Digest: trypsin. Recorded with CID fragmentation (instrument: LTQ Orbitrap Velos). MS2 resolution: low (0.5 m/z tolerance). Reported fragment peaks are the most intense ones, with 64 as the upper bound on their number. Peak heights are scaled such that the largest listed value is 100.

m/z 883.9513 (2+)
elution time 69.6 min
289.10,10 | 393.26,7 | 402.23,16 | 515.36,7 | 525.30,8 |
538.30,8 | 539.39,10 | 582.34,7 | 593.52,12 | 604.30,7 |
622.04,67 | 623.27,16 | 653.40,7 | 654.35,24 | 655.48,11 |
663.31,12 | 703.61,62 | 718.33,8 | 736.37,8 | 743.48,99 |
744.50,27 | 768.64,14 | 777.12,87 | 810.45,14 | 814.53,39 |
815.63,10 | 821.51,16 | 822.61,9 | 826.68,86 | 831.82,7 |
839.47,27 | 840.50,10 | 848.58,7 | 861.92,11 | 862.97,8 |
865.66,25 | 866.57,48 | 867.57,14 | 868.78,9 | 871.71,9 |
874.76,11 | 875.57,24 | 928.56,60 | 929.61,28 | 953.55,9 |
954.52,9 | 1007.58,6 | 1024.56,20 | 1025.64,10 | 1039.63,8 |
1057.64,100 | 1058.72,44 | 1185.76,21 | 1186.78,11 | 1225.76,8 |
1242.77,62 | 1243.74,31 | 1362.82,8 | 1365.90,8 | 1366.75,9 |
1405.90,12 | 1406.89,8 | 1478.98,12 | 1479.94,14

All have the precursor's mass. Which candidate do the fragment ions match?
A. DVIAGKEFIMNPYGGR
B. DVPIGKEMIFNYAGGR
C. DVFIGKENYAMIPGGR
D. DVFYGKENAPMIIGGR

Option D.

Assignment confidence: 0.99
Peaks accounted for: 289.10 = y_3, 402.23 = y_4, 515.36 = y_5, 743.48 = y_7, 814.53 = y_8, 928.56 = y_9, 1057.64 = y_10, 1185.76 = y_11, 593.52 = y_11++, 1242.77 = y_12, 622.04 = y_12++, 1405.90 = y_13, 703.61 = y_13++, 777.12 = y_14++, 826.68 = y_15++, 525.30 = b_4, 582.34 = b_5, 839.47 = b_7, 953.55 = b_8, 1024.56 = b_9, 1365.90 = b_12, 1039.63 = y_10-H2O, 1225.76 = y_12-NH3, 821.51 = b_7-H2O, 1007.58 = b_9-NH3, 744.50 = y_7 13C, 815.63 = y_8 13C, 822.61 = b_7-H2O 13C, 840.50 = b_7 13C, 929.61 = y_9 13C, 1025.64 = b_9 13C, 1058.72 = y_10 13C, 1186.78 = y_11 13C, 1243.74 = y_12 13C, 1406.89 = y_13 13C